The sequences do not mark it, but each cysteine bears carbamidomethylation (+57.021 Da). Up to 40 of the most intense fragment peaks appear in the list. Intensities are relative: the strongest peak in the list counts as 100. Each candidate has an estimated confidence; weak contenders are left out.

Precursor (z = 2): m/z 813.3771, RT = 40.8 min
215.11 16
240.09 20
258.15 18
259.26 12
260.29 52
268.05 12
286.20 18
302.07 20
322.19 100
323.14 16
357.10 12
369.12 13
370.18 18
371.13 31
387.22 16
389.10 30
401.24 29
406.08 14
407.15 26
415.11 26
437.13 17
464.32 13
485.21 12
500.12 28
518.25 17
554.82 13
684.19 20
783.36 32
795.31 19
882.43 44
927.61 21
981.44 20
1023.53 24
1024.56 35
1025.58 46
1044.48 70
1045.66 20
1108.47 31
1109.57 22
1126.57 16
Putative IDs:
  MKEEPQWM(+15.99)LDFR [0.90]
Molecular formula: C72H108N18O21S2 | Monoisotopic mass: 1624.7378 Da | Precursor mass error: +1.1 ppm | Intensity explained: 34% | Bonds covered: 5 of 11 | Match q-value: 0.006
Fragment ions: 260.29 [b2], 322.19 [y2], 371.13 [b3-H2O], 389.10 [b3], 437.13 [y3], 500.12 [b4-H2O], 518.25 [b4], 554.82 [y8 2+], 1108.47 [y8], 1109.57 [y8 M+1]

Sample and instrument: Organism of origin: Bacillus subtilis subsp. subtilis NCIB 3610 = ATCC 6051 = DSM 10. Experimental condition: strain: NCIB 3610; material: pellicle biofilm cells; time: 32 h. Protease: trypsin. The method of fragmentation was HCD. Fragment m/z values are accurate only to about 0.5.